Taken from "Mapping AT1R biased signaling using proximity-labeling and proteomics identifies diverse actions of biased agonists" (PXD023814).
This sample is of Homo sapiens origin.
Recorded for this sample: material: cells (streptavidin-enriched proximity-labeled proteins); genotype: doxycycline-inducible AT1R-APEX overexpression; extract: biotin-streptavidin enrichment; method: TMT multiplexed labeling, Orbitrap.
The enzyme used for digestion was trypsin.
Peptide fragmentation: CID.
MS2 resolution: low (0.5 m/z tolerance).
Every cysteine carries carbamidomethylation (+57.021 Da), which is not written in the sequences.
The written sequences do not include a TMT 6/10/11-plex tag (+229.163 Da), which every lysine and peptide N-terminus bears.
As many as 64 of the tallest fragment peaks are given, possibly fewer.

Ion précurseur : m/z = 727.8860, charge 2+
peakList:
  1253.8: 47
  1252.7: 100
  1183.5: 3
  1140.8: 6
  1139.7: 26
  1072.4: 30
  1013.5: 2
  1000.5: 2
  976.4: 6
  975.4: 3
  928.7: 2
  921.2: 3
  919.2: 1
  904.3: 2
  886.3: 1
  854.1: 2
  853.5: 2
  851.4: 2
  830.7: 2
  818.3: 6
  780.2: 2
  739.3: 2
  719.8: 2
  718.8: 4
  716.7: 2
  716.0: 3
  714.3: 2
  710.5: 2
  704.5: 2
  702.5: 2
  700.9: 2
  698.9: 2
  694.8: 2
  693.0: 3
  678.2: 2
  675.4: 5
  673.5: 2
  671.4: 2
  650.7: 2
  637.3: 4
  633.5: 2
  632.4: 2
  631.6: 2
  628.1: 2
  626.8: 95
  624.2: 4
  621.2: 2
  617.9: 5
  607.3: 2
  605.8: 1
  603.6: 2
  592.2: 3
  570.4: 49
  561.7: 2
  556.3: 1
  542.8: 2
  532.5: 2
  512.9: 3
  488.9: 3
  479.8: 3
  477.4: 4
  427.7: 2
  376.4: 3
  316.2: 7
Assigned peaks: 316.2: y3 | 637.3: y6 | 632.4: b4 | 818.3: b6 | 976.4: b8 | 1139.7: b9 | 1252.7: b10 | 718.8: parent-H2O^2 | 1140.8: b9 13C | 1253.8: b10 13C
Peptide: SLTTGETGYIPS
Estimated confidence: 0.99
Formula: C61[13C]4H104N13[15N]O23; Monoisotopic mass: 1453.7503 Da; Precursor error: +4.9 ppm; Share of listed intensity explained: 42%; Protein: Tyrosine-protein kinase Fyn (FYN, P06241); Residues: 124-135; Protein's organism: Homo sapiens; Neutral mass: 1453.757 Da; Cleavage: one end was not made by the enzyme; Order not shown by the fragments: S1-T4, G5-E6, T7-G8, P11-S12